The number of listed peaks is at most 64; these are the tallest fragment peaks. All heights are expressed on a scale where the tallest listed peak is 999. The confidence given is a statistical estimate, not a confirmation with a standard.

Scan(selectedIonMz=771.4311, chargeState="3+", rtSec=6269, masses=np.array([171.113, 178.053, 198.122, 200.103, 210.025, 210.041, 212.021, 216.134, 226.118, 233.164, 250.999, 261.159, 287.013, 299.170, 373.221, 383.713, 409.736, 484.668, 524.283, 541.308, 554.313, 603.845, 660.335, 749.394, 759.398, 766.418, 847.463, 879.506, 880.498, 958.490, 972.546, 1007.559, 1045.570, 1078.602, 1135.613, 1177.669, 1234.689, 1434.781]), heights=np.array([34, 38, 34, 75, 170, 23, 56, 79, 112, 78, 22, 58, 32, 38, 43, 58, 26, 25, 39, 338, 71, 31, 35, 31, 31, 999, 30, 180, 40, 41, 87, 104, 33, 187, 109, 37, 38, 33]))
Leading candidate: LFSKPITQGYVAQLPQPAPTR 0.90
Modified residues: none
Calculated monoisotopic mass: 2311.2689 Da
Precursor mass error: +1.1 ppm
Intensity explained: 80%
Bond coverage: 9 of 20
Protein match: Uncharacterized protein (C3747_22g1705c, A0A2V2WK95)
Residues: 10-30
Species: Trypanosoma cruzi
Precursor neutral mass: 2311.271 Da
Cleavage: one end was not made by the enzyme
Order taken from the database: L1-F2, S3-G9, P15-Q16, P17-A18, P19-R21
Fragment ions: 373.221: y3 +PTR, 541.308: y5 +PA, 766.418: y7 +PQ, 383.713: y7^2, 879.506: y8 +L, 1007.559: y9 +Q, 1078.602: y10 +A, 1177.669: y11 +V, 261.159: b2 +LF, 972.546: b9, 1135.613: b10 +Y, 1234.689: b11 +V, 524.283: y5-NH3, 749.394: y7-NH3, 233.164: a2, 171.113: int. VA, 198.122: int. PQ-CO, 200.103: int. AQ, 216.134: int. SK, 226.118: int. PQ, 299.170: int. VAQ, 660.335: int. PITQGY

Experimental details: The study covers Leishmania tarentolae and Trypanosoma cruzi cruzi. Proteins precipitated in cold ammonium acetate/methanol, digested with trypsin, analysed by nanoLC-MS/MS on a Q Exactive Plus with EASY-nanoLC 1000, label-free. The digesting enzyme was trypsin.